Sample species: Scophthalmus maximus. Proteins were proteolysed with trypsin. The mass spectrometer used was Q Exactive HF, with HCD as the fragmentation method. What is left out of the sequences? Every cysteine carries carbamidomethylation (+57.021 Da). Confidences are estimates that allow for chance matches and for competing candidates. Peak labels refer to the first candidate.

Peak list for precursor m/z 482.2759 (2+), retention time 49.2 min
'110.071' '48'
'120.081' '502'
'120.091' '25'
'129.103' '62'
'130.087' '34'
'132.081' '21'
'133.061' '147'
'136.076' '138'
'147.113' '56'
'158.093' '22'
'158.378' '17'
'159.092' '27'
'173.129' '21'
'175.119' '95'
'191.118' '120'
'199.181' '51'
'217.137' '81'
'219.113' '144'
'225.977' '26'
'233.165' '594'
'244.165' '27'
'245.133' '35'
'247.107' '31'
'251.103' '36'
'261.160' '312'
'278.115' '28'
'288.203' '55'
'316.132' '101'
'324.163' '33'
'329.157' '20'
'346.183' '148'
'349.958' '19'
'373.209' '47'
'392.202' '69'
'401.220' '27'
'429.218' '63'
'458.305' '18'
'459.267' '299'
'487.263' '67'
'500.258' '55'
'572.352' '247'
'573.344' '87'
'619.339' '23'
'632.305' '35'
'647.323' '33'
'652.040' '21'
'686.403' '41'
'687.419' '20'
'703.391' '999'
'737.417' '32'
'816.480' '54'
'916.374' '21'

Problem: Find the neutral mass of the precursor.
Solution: Applying (m/z − 1.00728) × 2 yields 962.537 Da.

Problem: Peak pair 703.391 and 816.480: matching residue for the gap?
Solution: The interval measures 113.089 and matches leucine or isoleucine (L/I), residue mass 113.084.

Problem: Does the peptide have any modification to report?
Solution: No, nothing to report.

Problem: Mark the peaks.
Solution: 120.081 imm(F), 158.093 y1-NH3+, 175.119 y1+, 217.137 internal IM-CO, 233.165 a2+, 245.133 internal IM, 261.160 b2+, 329.157 y3-NH3+, 346.183 y3+, 392.202 b3+, 459.267 y4+, 572.352 y5+, 703.391 y6+, 816.480 y7+

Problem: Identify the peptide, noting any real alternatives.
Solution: FIMILGNR
Assignment confidence: secure